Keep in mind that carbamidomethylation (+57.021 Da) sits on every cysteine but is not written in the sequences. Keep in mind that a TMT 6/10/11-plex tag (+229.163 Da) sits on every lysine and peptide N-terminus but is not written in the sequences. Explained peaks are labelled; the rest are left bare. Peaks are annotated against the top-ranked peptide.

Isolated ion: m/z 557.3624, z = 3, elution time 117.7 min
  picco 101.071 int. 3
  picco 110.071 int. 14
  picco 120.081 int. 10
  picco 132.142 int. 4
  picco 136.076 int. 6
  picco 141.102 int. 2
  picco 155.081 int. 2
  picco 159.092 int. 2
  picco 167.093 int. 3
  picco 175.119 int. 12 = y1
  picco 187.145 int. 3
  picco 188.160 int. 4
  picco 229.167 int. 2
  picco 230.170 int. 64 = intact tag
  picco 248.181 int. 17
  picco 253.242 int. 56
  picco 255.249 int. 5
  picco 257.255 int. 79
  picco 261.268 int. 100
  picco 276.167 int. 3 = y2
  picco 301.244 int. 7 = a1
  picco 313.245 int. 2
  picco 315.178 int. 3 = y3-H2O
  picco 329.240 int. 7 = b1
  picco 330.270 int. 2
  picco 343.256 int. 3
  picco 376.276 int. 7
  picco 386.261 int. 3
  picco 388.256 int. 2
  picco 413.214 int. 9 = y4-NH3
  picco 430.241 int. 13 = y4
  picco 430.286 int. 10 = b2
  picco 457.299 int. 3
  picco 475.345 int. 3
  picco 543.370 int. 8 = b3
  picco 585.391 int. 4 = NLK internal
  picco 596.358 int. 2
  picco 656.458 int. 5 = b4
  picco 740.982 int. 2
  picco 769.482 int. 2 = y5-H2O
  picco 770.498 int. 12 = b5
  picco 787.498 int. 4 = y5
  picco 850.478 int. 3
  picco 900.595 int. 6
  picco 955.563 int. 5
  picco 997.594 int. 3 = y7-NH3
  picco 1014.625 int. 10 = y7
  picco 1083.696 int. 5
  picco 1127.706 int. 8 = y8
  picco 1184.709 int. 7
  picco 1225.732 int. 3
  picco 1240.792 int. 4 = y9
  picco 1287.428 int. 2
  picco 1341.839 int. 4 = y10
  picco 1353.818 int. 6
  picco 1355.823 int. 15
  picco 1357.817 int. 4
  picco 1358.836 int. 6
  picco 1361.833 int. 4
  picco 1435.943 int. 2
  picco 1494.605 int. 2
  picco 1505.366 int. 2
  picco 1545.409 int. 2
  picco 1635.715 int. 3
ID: VTLINLKPGTR (99%)
Modifications: only the fixed ones; Calculated monoisotopic mass: 1669.0656 Da; Species: Mytilus galloprovincialis

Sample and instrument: Sample source (organism): Mytilus galloprovincialis. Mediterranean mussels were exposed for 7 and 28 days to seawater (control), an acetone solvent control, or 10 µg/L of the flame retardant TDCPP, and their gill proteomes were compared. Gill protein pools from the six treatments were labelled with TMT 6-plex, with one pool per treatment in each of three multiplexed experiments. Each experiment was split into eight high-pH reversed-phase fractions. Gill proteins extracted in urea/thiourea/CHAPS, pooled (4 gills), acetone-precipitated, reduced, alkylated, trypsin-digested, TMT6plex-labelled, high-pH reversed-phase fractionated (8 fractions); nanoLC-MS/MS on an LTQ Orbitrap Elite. The peptides come from proteins digested with trypsin. What were the spectra measured on? LTQ Orbitrap Elite.